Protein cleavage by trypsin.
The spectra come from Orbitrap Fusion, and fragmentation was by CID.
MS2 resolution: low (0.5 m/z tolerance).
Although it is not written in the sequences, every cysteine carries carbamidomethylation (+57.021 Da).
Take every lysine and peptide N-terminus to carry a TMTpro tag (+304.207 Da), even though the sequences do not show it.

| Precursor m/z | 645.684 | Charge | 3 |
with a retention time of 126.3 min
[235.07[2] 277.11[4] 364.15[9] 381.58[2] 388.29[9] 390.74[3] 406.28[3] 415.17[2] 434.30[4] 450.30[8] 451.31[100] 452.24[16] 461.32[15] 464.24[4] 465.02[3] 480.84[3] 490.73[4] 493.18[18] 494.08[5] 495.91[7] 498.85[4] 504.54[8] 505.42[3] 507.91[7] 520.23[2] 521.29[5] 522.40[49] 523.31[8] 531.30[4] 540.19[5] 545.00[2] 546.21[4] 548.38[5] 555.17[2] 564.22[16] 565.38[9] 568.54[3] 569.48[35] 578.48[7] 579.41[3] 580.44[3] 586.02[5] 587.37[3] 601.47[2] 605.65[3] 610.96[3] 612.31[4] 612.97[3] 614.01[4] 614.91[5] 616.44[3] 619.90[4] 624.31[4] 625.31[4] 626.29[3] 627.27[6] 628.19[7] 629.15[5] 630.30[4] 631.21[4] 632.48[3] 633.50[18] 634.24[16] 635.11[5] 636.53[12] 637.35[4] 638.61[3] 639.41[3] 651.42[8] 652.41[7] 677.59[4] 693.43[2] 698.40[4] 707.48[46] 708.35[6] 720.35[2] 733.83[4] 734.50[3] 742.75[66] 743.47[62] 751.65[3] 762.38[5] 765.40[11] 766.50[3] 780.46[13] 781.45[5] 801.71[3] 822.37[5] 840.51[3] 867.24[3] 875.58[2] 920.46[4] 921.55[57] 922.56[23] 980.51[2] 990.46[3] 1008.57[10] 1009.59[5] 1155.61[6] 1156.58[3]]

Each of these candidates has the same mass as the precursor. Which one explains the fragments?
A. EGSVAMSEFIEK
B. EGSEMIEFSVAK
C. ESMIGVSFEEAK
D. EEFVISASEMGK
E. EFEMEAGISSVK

ESMIGVSFEEAK (C). Looking at matched b and y ions, we get 9 for A, 9 for B, 18 for C, 10 for D and 6 for E.

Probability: 99%
Annotated peaks:
y1: 451.31
y2: 522.40
y3: 651.42
y4: 780.46
b2: 521.29
b4: 765.40
b5: 822.37
b6: 921.55
b6++: 461.32
b7: 1008.57
b8: 1155.61
b10++: 707.48
b11++: 742.75
b8-H2O++: 569.48
a1: 406.28
a3: 624.31
y9-H2O++ or y3-H2O: 633.50
y1 iso1: 452.24
y2 iso1: 523.31
b4 iso1: 766.50
y4 iso1: 781.45
b6 iso1: 922.56
b7 iso1: 1009.59
b8 iso1: 1156.58